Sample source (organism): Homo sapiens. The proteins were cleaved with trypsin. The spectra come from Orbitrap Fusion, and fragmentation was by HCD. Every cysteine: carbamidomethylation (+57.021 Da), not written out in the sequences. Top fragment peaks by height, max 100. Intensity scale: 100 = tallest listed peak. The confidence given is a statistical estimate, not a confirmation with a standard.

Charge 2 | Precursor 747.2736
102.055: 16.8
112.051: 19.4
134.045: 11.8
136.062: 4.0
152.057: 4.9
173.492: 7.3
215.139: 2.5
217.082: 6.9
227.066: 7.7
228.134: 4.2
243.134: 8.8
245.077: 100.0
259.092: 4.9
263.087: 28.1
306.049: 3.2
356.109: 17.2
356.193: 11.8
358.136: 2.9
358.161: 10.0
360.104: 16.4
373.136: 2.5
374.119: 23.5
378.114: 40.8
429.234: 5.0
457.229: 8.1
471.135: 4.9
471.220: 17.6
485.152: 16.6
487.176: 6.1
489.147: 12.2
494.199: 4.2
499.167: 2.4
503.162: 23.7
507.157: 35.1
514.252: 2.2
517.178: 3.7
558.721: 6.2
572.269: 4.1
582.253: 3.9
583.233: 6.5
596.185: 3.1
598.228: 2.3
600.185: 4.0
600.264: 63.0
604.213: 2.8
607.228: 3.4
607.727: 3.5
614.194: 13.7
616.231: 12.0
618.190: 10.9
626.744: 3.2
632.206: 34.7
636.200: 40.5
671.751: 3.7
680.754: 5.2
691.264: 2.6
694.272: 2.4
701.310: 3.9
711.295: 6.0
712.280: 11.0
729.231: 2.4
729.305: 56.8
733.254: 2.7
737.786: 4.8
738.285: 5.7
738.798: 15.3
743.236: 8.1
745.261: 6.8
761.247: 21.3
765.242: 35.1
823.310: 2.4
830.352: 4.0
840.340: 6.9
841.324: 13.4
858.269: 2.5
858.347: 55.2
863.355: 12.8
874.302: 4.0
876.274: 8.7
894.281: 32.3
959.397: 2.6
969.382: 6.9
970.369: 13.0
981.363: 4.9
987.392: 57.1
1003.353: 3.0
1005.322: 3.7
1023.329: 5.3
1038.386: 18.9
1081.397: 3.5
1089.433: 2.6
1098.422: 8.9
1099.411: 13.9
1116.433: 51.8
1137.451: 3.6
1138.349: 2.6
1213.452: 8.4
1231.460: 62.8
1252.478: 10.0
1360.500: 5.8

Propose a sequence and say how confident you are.
INQDEEEEEDED
Confidence: 0.99

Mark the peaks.
245.077: y2-H2O+
600.264: b5+
1231.460: b10+
987.392: b8+
729.305: b6+
858.347: b7+
1116.433: b9+
378.114: y3+
636.200: y5+
765.242: y6+
507.157: y4+
894.281: y7+
263.087: y2+
503.162: internal-DEEE
374.119: internal-DEE
471.220: b4+
356.109: internal-DEE-H2O
102.055: immonium E
360.104: y3-H2O+
1099.411: b9-NH3+
841.324: b7-NH3+
970.369: b8-NH3+
489.147: y4-H2O+
134.045: y1+
356.193: b3+
712.280: b6-NH3+
618.190: y5-H2O+
1098.422: b9-H2O+
876.274: y7-H2O+
1213.452: b10-H2O+
840.340: b7-H2O+
969.382: b8-H2O+
583.233: b5-NH3+
487.176: internal-NQDE
711.295: b6-H2O+
1360.500: b11+
1023.329: y8+
259.092: internal-EE
228.134: b2+
572.269: a5+
830.352: a7+
701.310: a6+
582.253: b5-H2O+
517.178: internal-EEEE
1005.322: y8-H2O+
358.136: internal-NQD
1138.349: y9+
959.397: a8+
373.136: internal-QDE

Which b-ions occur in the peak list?
b2, b3, b4, b5, b6, b7, b8, b9, b10 and b11.

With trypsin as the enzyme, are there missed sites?
No site was missed.

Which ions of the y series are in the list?
y1, y2, y3, y4, y5, y6, y7, y8 and y9.